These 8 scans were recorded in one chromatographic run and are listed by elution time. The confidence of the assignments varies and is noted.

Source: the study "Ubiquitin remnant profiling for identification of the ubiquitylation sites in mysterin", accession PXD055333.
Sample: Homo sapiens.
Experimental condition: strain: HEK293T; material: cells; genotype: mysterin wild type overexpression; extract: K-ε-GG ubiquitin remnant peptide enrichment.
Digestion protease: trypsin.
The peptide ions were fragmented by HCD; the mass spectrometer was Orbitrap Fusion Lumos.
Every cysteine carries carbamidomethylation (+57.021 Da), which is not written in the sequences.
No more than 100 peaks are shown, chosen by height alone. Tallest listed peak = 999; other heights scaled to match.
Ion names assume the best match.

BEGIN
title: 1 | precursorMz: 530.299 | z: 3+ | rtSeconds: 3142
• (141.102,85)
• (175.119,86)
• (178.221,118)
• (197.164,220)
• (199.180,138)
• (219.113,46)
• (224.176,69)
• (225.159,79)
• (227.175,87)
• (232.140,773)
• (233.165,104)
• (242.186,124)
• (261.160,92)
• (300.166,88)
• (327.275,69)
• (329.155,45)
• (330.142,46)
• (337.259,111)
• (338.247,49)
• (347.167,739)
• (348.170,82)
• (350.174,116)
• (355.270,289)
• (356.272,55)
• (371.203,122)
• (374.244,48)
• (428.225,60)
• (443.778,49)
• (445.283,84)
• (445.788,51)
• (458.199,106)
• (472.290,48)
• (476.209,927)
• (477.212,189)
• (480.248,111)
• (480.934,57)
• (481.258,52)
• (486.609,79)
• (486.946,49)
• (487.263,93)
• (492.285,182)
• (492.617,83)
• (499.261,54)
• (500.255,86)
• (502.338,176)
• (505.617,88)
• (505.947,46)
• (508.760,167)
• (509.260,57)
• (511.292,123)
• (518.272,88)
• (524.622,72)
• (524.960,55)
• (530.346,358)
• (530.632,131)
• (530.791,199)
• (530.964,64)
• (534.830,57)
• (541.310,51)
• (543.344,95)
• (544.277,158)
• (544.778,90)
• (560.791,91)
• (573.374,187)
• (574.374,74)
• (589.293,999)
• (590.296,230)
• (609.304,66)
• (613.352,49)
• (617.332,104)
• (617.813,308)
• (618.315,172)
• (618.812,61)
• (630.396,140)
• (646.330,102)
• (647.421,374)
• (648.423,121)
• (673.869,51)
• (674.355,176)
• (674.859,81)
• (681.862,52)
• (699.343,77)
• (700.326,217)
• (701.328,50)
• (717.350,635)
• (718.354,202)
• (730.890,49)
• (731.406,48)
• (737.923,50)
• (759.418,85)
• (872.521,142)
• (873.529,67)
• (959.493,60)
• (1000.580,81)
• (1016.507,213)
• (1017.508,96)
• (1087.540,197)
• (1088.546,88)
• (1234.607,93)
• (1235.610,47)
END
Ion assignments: none
Peptide matches: unassigned

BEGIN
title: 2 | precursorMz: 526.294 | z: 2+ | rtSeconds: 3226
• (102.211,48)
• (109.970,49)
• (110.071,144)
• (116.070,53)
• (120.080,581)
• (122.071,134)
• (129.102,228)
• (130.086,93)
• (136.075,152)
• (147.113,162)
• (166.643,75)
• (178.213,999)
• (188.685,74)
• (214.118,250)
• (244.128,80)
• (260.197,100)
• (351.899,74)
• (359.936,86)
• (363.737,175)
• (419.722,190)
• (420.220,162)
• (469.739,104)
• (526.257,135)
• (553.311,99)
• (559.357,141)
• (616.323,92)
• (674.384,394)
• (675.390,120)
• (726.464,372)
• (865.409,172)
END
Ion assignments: none
Peptide matches: no confident match

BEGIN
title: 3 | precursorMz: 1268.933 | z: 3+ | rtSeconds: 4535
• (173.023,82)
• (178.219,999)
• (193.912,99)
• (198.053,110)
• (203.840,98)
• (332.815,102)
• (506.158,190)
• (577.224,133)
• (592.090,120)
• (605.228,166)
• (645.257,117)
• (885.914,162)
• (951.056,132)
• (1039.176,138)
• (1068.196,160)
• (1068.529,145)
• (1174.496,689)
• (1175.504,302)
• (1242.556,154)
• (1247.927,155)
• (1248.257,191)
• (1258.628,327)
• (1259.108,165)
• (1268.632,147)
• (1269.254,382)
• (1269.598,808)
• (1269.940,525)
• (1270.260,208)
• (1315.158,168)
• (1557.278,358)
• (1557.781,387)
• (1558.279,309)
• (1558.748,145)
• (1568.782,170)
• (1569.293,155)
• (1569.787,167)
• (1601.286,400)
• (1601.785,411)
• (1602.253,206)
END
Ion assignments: 506.16 [b4+], 605.23 [b5+], 885.91 [y17++], 1174.50 [y11+], 1175.50 [y11+ isotope], 1557.28 [y27++], 1557.78 [y27++ isotope], 1558.28 [y27++ 2nd isotope]
Peptide matches:
- CSEEVSPM[+15.9949]QLIK[+114.0429]QNIFGPSQKVPGGEQEDAESR - weak, 50%
- CSEEVSPM[+15.9949]QLIKQNIFGPSQK[+114.0429]VPGGEQEDAESR - very weak, 10%
- another sequence or form - weak, 40%
The site of the modification is ambiguous.

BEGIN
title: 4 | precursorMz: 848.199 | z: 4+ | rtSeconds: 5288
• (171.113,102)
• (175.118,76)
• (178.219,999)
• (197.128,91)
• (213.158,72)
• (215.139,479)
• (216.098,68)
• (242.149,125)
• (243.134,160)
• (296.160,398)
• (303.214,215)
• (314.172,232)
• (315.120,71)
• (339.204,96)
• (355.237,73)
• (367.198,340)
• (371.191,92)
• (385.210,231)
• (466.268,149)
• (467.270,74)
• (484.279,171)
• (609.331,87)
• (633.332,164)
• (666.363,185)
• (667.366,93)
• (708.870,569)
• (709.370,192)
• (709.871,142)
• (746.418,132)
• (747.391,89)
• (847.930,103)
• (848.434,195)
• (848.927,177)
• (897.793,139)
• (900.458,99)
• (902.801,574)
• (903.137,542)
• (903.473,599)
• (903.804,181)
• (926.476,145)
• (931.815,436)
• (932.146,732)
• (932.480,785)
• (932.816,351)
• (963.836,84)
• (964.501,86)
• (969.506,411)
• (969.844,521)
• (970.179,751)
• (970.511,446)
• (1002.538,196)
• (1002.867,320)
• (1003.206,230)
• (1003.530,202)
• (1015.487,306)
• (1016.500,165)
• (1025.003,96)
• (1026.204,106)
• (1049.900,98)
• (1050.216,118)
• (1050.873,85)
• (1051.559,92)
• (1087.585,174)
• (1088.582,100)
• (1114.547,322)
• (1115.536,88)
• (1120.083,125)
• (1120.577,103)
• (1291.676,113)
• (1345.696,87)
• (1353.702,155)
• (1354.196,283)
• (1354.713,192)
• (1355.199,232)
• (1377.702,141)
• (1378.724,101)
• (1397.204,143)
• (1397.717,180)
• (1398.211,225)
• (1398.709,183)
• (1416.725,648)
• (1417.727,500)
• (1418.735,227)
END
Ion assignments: 171.11 [AV internal], 175.12 [y1+], 213.16 [VI internal], 215.14 [a2+], 216.10 [SQ internal], 242.15 [AAV internal], 243.13 [b2+], 296.16 [b3-H2O+], 303.21 [y2+], 314.17 [b3+], 355.24 [IAAV internal], 367.20 [b4-H2O+], 385.21 [b4+], 466.27 [b5-H2O+], 467.27 [b5-H2O+ isotope], 484.28 [b5+], 633.33 [y5+], 708.87 [y12++], 709.37 [y12++ isotope], 709.87 [y12++ 2nd isotope], 746.42 [y6+], 902.80 [y22+++], 903.14 [y22+++ isotope], 903.47 [y22+++ 2nd isotope], 903.80 [y22+++ 3rd isotope], 931.82 [y23+++], 932.15 [y23+++ isotope], 932.48 [y23+++ 2nd isotope], 932.82 [y23+++ 3rd isotope], 969.51 [y24+++], 969.84 [y24+++ isotope], 970.18 [y24+++ 2nd isotope], 970.51 [y24+++ 3rd isotope], 1002.54 [y25+++], 1002.87 [y25+++ isotope], 1003.21 [y25+++ 2nd isotope], 1026.20 [y26+++], 1049.90 [y27+++], 1087.59 [y9+], 1088.58 [y9+ isotope], 1353.70 [y22++], 1354.20 [y22++ isotope], 1397.20 [y23++], 1397.72 [y23++ isotope], 1398.21 [y23++ 2nd isotope], 1398.71 [y23++ 3rd isotope], 1416.73 [y12+], 1417.73 [y12+ isotope], 1418.74 [y12+ 2nd isotope]
Peptide matches:
- EIAAVISPELEHLDK[+114.0429]TLPTMNNLISQDKR - strong, 90%
Mods: a diglycine remnant of ubiquitin on K15
Molecular formula: C146H245N41O49S
Bond coverage: 12 of 28
From protein: E3 ubiquitin-protein ligase RNF213 (RNF213, Q63HN8)
Stretches of unproven order: E1-I2, P8-L17, P18-M20, N21-L23, S25-D27

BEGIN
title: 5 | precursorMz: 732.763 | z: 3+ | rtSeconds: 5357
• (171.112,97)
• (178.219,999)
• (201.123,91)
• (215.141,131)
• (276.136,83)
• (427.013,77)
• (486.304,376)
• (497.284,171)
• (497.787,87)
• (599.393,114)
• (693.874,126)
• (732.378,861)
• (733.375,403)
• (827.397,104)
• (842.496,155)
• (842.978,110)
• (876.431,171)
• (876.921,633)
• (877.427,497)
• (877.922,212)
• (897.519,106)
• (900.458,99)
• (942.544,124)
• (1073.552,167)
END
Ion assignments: none
Peptide matches: unassigned

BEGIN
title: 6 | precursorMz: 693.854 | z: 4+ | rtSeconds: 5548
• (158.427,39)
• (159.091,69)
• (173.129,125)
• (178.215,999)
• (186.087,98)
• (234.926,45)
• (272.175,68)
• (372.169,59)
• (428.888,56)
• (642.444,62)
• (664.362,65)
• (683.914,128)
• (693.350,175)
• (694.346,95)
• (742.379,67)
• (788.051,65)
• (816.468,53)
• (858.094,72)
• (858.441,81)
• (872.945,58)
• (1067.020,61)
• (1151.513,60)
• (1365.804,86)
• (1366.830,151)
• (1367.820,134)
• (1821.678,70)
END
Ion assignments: 159.09 [Imm-W], 186.09 [b2+], 428.89 [b12+++], 816.47 [y7+], 858.44 [b8+]
Peptide matches:
- GQKERSTADTLPDLEEWK[+114.0429]SAAGLR - weak, 60%
- another sequence or form - weak, 40%

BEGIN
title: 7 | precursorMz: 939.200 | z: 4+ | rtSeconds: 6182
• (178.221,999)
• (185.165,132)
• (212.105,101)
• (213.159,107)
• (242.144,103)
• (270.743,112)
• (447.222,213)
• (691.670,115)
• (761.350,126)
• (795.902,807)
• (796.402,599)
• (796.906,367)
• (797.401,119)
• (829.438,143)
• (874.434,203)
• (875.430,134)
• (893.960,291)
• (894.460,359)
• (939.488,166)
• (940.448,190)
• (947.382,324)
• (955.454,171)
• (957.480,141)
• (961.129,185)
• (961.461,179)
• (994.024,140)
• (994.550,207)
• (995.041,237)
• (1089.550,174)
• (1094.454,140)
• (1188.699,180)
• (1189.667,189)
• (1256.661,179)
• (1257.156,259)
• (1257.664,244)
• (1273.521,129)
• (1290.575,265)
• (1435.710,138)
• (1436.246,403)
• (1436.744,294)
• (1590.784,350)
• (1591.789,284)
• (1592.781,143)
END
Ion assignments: none
Peptide matches: unknown

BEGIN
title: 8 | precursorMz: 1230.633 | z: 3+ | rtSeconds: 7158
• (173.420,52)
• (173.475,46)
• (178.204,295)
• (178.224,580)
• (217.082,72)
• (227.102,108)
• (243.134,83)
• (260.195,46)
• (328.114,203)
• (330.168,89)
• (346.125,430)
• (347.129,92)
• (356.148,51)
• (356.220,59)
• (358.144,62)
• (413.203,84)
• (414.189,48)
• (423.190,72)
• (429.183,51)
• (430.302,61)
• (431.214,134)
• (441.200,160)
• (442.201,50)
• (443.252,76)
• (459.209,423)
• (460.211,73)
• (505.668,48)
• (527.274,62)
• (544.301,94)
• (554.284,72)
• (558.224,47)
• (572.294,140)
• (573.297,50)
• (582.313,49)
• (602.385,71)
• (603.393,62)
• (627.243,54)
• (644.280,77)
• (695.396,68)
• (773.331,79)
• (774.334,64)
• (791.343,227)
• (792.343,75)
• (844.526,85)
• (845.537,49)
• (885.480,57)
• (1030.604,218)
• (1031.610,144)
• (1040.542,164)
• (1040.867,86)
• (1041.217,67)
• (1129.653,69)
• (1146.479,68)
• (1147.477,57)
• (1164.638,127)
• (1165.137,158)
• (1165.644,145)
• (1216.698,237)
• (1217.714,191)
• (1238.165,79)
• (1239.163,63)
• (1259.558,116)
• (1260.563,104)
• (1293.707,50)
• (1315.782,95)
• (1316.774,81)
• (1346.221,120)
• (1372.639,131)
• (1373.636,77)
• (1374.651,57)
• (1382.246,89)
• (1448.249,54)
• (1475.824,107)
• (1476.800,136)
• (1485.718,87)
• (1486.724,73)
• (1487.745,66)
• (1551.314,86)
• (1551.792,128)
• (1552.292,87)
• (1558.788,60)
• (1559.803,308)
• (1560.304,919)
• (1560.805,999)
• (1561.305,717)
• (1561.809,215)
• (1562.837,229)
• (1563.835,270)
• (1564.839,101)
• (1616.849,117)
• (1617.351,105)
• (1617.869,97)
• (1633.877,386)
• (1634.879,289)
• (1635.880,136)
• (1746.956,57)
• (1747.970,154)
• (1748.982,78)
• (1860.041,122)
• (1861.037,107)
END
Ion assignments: 217.08 [b2+], 227.10 [PE internal], 243.13 [EI internal], 260.20 [y2+], 328.11 [b3-H2O+], 330.17 [SEI internal], 346.13 [b3+], 347.13 [b3+ isotope], 356.15 [PEE internal], 356.22 [EIL internal], 358.14 [PEM internal], 429.18 [PEMA internal], 430.30 [y4+], 431.21 [a4+], 441.20 [b4-H2O+], 442.20 [b4-H2O+ isotope], 443.25 [SEIL internal], 459.21 [b4+], 460.21 [b4+ isotope], 544.30 [a5+], 554.28 [b5-H2O+], 572.29 [b5+], 573.30 [b5+ isotope], 582.31 [PEEIL internal], 602.39 [y6+], 695.40 [PEEILL internal], 844.53 [y7+], 845.54 [y7+ isotope], 1030.60 [y8+], 1031.61 [y8+ isotope], 1164.64 [y20++], 1165.14 [y20++ isotope], 1165.64 [y20++ 2nd isotope], 1216.70 [y10+], 1238.17 [y21++], 1315.78 [y11+], 1559.80 [y27++], 1560.30 [y27++ isotope], 1560.81 [y27++ 2nd isotope], 1561.31 [y27++ 3rd isotope], 1562.84 [y13+], 1563.84 [y13+ isotope], 1564.84 [y13+ 2nd isotope], 1616.85 [y14-NH3+], 1633.88 [y14+], 1634.88 [y14+ isotope], 1635.88 [y14+ 2nd isotope], 1746.96 [y15+], 1860.04 [y16+], 1861.04 [y16+ isotope]
Peptide matches:
- ESEILPEMASQFPEEILLASCVSVWK[+114.0429]TAAVLK - very strong, 99%
Mods: a diglycine remnant of ubiquitin on K26
Molecular formula: C165H265N39O52S2
Bond coverage: 17 of 31
From protein: E3 ubiquitin-protein ligase RNF213 (RNF213, Q63HN8)
Stretches of unproven order: E1-S2, P6-Q11, P13-I16, S20-C21, S23-V24, T27-A28, A29-V30, L31-K32